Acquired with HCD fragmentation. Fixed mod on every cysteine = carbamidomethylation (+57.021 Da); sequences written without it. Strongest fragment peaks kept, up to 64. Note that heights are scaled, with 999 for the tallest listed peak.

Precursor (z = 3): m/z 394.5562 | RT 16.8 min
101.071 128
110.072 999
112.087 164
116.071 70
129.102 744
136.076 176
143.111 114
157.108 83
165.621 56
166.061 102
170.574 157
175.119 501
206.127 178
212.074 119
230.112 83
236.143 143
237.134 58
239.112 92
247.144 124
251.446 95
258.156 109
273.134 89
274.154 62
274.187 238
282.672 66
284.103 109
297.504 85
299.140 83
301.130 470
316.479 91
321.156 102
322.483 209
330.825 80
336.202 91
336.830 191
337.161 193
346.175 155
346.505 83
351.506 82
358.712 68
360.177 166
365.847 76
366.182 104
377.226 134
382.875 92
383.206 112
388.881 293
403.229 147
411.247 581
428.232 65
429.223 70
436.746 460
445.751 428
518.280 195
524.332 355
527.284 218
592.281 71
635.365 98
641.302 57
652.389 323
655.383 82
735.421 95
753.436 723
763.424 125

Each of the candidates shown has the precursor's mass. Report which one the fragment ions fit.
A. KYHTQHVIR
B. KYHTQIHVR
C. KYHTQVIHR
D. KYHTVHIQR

Answer: B

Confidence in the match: 99%
Assigned peaks: 110.072 (imm. H); 753.436 (y(6)); 411.247 (y(3)); 175.119 (y(1)); 301.130 (int. YH); 436.746 (y(7)-H2O 2+); 445.751 (y(7) 2+); 524.332 (y(4)); 652.389 (y(5)); 388.881 (precursor-NH3 3+); 274.187 (y(2)); 527.284 (y(8) 2+); 518.280 (y(8)-H2O 2+); 206.127 (y(3) 2+); 136.076 (imm. Y); 112.087 (imm. R-NH3); 377.226 (y(6) 2+); 101.071 (imm. Q); 321.156 (b(5)-NH3 2+); 635.365 (y(5)-NH3); 735.421 (y(6)-H2O); 239.112 (int. HT); 273.134 (int. YH-CO); 297.504 (y(7) 3+); 157.108 (y(1)-H2O); 230.112 (int. TQ); 429.223 (b(3)); 274.154 (b(2)-H2O); 237.134 (int. HV); 641.302 (b(5)-NH3)